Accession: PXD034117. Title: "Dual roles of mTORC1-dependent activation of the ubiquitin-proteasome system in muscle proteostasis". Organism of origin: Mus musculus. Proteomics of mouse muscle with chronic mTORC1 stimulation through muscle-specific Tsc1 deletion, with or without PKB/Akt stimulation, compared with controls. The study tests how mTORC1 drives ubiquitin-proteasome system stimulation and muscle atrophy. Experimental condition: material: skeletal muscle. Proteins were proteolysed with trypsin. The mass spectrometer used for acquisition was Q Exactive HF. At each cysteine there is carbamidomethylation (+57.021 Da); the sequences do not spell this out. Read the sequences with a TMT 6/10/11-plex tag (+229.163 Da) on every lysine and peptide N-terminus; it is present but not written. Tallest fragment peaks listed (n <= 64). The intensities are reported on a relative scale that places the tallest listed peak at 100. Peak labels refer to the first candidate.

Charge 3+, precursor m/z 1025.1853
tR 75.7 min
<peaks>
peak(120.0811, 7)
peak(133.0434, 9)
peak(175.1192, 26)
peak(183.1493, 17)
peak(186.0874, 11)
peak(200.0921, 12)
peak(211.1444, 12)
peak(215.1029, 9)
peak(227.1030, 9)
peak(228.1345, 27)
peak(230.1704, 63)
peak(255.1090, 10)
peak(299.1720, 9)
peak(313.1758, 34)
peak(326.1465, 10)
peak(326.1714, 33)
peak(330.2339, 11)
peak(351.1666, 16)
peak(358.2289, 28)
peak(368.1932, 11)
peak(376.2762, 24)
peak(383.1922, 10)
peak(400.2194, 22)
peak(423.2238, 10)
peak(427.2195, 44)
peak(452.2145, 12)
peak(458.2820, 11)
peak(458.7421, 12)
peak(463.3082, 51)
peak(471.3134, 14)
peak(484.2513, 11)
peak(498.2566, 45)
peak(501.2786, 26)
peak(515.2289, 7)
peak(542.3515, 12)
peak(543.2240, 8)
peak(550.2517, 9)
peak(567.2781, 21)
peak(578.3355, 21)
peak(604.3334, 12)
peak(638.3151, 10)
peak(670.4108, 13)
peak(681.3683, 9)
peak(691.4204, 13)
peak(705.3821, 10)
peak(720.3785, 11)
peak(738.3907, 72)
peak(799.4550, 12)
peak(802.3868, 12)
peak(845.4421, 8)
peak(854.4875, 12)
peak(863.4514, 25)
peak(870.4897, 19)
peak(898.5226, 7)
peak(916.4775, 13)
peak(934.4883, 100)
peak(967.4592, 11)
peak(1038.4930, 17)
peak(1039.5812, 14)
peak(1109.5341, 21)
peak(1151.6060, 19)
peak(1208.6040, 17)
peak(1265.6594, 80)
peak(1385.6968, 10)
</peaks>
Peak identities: 133.0434 immonium C(cam) | 175.1192 y1 | 230.1704 cleaved tag | 484.2513 y4-17 | 501.2786 y4 | 604.3334 b3 | 681.3683 y6-64 | 705.3821 b4 | 738.3907 y7-64 | 799.4550 b6-64 | 802.3868 y7 | 845.4421 b6-18 | 863.4514 b6 | 870.4897 b7-64 | 916.4775 b7-18 | 934.4883 b7 | 967.4592 y9-64 | 1038.4930 y10-64 | 1109.5341 y11-64 | 1208.6040 y12-64
Suggested sequence: NM[Oxidation]ITGTAPLDGCILVVAANDGPM[Oxidation]PQTR (fairly high, 90%)
Intensity explained: 39%
Cleavages seen: 7 of 26
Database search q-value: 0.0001
Protein match: Elongation factor Tu, mitochondrial (Tufm, Q8BFR5)
Precursor neutral mass: 3072.534 Da
Stretches of unproven order: N1-I3, G5-T6, P8-D20, G21-M23, P24-T26